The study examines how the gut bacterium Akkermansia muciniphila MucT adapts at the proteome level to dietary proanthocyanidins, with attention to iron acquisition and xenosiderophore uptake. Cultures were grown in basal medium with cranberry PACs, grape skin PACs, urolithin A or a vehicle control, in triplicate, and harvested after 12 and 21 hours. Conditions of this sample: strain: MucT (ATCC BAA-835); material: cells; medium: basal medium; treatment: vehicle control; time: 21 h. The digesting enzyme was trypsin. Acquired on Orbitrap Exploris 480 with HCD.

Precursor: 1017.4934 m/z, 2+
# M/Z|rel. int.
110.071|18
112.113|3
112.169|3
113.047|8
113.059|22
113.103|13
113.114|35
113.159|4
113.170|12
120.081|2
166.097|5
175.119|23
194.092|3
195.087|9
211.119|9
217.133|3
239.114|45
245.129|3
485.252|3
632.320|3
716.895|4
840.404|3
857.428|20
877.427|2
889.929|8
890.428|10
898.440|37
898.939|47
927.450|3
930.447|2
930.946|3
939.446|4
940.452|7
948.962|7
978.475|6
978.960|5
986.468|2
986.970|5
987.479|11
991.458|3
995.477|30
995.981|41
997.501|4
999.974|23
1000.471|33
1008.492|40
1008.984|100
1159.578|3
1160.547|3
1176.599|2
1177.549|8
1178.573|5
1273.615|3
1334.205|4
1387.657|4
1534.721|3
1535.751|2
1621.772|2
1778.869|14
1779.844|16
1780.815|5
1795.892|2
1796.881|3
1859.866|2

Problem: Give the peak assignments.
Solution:
ion	m/z
y1 +R	175.12
y3 +YF	485.25
y4 +F	632.32
y6 +PQ	857.43
y8 +YR	1176.60
y13	1795.89
y13 2+	898.44
y14 2+ +T	948.96
b2 +HT	239.11
b9	1177.55
b14	1859.87
b14 2+	930.45
y6-NH3	840.40
y8-NH3	1159.58
y9-NH3	1273.62
y10-NH3	1387.66
y11-NH3	1534.72
y13-NH3 2+	889.93
y14-NH3 2+	940.45
a2	211.12
p-H2O 2+	1008.49
p-NH3 2+	1008.98
internal-PF-CO	217.13
internal-PF	245.13
H immonium	110.07
F immonium	120.08
y13-NH3 2+ 13C	890.43
y13 2+ 13C	898.94
b14 2+ 13C	930.95
y13 13C	1796.88

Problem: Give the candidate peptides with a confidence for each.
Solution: HTPFFNNYRPQFYFR, probability 0.99

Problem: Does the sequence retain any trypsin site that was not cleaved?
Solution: None were missed.

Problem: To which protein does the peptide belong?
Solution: Elongation factor Tu (tuf, B2UQY9), residues 320 to 334.

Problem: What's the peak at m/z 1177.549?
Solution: m/z 1177.549 is identified as b9, representing the first 9 residues (HTPFFNNYR), charge 1+.